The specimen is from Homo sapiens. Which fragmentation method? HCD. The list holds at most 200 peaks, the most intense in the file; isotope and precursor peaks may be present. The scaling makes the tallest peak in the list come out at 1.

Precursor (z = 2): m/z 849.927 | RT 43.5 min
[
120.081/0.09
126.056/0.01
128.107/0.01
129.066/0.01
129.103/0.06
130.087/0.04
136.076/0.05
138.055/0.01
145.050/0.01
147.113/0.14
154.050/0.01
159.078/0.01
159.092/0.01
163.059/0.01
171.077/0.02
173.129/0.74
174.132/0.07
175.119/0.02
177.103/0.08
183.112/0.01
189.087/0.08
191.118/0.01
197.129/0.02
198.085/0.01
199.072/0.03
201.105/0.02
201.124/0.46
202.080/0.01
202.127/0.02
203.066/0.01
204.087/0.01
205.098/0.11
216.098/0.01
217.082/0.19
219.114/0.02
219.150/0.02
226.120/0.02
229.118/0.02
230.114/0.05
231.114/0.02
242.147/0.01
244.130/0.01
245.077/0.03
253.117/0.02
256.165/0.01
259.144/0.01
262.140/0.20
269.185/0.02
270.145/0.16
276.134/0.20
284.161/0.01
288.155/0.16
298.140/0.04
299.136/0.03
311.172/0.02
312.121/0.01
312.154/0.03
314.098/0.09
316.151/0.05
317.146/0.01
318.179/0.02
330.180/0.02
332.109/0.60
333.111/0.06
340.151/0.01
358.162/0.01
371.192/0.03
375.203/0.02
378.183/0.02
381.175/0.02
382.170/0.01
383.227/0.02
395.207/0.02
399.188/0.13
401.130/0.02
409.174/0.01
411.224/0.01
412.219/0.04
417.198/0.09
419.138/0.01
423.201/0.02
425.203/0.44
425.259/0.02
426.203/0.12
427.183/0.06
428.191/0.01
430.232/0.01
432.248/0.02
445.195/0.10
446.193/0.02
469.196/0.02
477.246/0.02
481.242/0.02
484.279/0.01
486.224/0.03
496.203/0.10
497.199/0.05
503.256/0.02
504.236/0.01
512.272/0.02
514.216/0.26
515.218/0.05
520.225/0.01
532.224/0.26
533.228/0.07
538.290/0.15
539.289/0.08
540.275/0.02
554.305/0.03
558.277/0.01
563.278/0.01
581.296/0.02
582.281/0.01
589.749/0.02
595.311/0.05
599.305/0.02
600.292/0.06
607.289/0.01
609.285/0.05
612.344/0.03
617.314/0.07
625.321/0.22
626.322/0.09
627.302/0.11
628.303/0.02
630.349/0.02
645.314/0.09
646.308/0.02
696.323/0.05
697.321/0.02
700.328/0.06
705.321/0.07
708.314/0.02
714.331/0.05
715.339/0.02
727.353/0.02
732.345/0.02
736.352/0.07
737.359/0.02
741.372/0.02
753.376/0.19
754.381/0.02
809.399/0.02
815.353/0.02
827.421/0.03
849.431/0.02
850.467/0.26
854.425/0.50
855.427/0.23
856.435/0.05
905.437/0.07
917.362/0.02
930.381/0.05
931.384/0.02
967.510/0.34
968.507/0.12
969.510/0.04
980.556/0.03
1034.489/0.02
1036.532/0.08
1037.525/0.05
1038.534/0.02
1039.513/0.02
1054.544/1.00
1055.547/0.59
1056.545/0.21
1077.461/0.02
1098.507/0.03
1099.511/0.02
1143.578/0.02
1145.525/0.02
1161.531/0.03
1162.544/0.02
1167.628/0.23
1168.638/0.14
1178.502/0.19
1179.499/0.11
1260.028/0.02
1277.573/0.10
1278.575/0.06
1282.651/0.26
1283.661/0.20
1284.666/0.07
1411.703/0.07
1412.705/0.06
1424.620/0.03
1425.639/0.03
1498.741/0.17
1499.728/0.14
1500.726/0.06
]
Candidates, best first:
#1 SLSEDISLTQSIYDK (almost certain, 99%)
Modified residues: none; Molecular formula: C73H119N17O29; Intensity explained: 74%; Cleavages seen: 13 of 14; Source protein: Scavenger receptor class A member 3 (SCARA3, Q6AZY7); Protein positions: 82-96; Organism: Homo sapiens; Stretches of unproven order: S1-L2
What each peak is: y1-H2O (129.103), y1-NH3 (130.087), Imm-Y (136.076), y1 (147.113), a2 (173.129), a2 iso1 (174.132), b2-H2O (183.112), SE-CO internal (189.087), QS-H2O internal (198.085), SE-H2O internal (199.072), b2 (201.124), b2 iso1 (202.127), QS internal (216.098), SE internal (217.082), DI internal (229.118), TQ internal (230.114), y2-H2O (244.130), ED internal (245.077), y2 (262.140), b3-H2O (270.145), b3 (288.155), DIS-H2O internal (298.140), TQS-H2O internal (299.136), SED-H2O internal (314.098), DIS internal (316.151), TQS internal (317.146), SED internal (332.109), SED internal iso1 (333.111), EDI-H2O internal (340.151), EDI internal (358.162), b4-H2O (399.188), b4 (417.198), y3 (425.203), y3 iso1 (426.203), SLTQ internal (430.232), LSED internal (445.195), b5-H2O (514.216), b5-H2O iso1 (515.218), b5 (532.224), b5 iso1 (533.228), y4 (538.290), y4 iso1 (539.289), a6 (617.314), y5 (625.321), y5 iso1 (626.322), b6-H2O (627.302), b6-H2O iso1 (628.303), b6 (645.314), b7-H2O (714.331), b7-H2O iso1 (715.339), b7 (732.345), y6-NH3 (736.352), y6-NH3 iso1 (737.359), y6 (753.376), y6 iso1 (754.381), b8-H2O (827.421), y7 (854.425), y7 iso1 (855.427), y7 iso2 (856.435), y8 (967.510), y8 iso1 (968.507), y8 iso2 (969.510), y9-H2O (1036.532), y9 (1054.544), y9 iso1 (1055.547), y9 iso2 (1056.545), y10 (1167.628), y10 iso1 (1168.638), y11 (1282.651), y11 iso1 (1283.661), y11 iso2 (1284.666), y12 (1411.703), y12 iso1 (1412.705), y13 (1498.741)